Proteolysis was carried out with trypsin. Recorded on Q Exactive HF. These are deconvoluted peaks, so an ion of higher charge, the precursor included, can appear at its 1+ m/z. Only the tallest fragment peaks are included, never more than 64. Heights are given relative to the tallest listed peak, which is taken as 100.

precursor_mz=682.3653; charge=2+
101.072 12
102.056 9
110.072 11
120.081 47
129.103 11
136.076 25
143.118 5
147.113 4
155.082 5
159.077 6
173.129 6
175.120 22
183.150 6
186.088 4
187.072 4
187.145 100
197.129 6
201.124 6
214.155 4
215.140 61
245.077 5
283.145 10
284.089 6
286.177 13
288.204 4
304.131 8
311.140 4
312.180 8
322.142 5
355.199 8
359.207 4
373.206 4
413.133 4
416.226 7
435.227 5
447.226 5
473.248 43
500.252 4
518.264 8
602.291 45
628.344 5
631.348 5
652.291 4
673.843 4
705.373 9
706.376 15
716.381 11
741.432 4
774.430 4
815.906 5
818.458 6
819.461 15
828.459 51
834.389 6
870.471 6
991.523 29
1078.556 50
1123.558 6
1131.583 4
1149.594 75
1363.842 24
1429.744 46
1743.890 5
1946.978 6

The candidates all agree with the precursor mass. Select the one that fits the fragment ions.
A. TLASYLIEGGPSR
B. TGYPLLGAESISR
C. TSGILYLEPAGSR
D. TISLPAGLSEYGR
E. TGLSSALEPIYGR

The answer is A, TLASYLIEGGPSR. Matching b and y ions: 12 for A, 3 for B, 1 for C, 3 for D and 2 for E.

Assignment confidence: very strong, 99%
Labelled peaks: 175.120 [y1], 359.207 [y3], 416.226 [y4], 473.248 [y5], 602.291 [y6], 828.459 [y8], 991.523 [y9], 1078.556 [y10], 1149.594 [y11], 215.140 [b2], 286.177 [b3], 373.206 [b4], 1131.583 [y11-H2O], 197.129 [b2-H2O], 355.199 [b4-H2O], 518.264 [b5-H2O], 631.348 [b6-H2O], 187.145 [a2], 155.082 [int GP], 159.077 [int AS], 187.072 [int EG], 304.131 [int ASY-H2O], 322.142 [int ASY], 435.227 [int LASY], 102.056 [immonium E], 136.076 [immonium Y]